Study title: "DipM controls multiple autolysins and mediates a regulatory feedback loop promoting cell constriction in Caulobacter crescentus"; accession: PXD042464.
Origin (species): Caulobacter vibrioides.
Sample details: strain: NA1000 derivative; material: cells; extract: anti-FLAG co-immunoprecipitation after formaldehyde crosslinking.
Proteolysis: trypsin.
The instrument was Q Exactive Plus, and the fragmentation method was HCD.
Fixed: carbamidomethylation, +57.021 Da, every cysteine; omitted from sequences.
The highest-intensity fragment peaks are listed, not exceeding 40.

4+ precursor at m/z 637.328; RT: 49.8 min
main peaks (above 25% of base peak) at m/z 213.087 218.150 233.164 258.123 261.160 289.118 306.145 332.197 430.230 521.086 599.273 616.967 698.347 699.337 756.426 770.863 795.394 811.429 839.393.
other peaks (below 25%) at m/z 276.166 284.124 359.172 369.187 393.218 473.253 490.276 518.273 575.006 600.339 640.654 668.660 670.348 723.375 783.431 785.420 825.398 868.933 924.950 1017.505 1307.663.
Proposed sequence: RPDETVIFSGHWDHLGVGLPDAK, 0.99
Calculated mass: 2545.2714 Da
Matched intensity: 58%
Cleavages seen: 12 of 22
Species: Caulobacter vibrioides
Measured neutral mass: 2545.283 Da
Fragment matches: int. PD = 213.087, y2 = 218.150, int. IF-CO = 233.164, int. IF = 261.160, int. PDA = 284.124, b3 = 369.187, y4 = 430.230, b5 = 599.273, y6 = 600.339, b18^3 = 668.660, a6 = 670.348, b6 = 698.347, y8 = 756.426, b13^2 = 770.863, a7 = 783.431, b7 = 811.429, b14^2 = 839.393, y12 = 1307.663